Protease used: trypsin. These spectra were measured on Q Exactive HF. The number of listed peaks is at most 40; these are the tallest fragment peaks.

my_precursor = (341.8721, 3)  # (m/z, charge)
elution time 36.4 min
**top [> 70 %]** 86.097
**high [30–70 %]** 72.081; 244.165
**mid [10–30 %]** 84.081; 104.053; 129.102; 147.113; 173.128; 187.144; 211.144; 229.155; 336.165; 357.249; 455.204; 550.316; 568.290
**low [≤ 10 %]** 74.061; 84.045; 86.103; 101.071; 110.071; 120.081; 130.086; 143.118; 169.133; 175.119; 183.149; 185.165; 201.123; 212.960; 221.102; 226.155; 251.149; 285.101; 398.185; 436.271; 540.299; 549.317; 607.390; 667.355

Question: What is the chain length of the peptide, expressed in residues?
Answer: Residues: 9.

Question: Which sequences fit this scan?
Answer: M(+15.99)HLGLVIPK, 0.99

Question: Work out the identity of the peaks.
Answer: immonium V = 72.081; y1²⁺ = 74.061; immonium K-NH3 = 84.081; immonium L/I = 86.097; immonium M = 104.053; immonium H = 110.071; y1-H2O = 129.102; y1-NH3 = 130.086; y1 = 147.113; IP-CO internal = 183.149; IP internal = 211.144; b2-CH4SO = 221.102; y2-H2O = 226.155; y2 = 244.165; HL internal = 251.149; b2 = 285.101; y3 = 357.249; b3 = 398.185; b4 = 455.204; a5 = 540.299; b5 = 568.290; b6 = 667.355

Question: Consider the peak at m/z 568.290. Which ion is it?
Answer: The ion observed at m/z 568.290 is b5. It represents the first 5 residues (MHLGL), charge 1+.

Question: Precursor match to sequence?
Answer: The calculated m/z comes out at 341.8722, for an error of -0.2 ppm.